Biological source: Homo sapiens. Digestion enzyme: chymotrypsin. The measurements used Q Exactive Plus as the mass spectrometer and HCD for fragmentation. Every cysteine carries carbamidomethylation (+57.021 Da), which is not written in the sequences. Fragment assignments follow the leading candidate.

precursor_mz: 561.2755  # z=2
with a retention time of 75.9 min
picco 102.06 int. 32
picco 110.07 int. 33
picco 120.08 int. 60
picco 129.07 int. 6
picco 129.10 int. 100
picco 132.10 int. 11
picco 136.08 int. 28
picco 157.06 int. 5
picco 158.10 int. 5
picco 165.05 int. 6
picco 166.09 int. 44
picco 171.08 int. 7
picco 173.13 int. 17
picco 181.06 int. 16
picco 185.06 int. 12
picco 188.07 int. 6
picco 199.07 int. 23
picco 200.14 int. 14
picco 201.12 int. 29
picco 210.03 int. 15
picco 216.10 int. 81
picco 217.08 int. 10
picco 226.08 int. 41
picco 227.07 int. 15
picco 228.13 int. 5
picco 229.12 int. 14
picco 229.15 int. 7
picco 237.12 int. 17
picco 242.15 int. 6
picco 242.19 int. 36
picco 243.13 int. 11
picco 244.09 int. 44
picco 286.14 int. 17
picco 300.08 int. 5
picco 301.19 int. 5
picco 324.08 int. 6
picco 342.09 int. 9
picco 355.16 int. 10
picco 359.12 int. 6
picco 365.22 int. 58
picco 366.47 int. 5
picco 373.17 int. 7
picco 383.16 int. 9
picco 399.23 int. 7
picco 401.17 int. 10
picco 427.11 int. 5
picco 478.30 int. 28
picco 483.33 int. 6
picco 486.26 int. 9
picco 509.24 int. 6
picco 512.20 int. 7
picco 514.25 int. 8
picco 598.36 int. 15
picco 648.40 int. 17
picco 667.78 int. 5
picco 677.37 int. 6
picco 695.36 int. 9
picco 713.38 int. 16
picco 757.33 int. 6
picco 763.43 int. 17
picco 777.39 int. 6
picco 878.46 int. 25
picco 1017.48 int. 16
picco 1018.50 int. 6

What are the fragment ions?
y1 166.09
y2 237.12
y3 365.22
y4 478.30
y6 648.40
y7 763.43
y8 878.46
b2 244.09
b3 359.12
b7 757.33
b2-H2O 226.08
b2-NH3 227.07
b3-NH3 342.09
a2 216.10
internal KA 200.14
internal IK 242.19
internal N(+0.98)GI 286.14
internal N(+0.98)GII 399.23
internal DN(+0.98)GI 401.17
E immonium 102.06
F immonium 120.08

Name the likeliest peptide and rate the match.
  NEDN(+0.98)GIIKAF	firm

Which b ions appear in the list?
b2, b3 and b7.

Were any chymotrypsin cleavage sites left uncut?
It has none.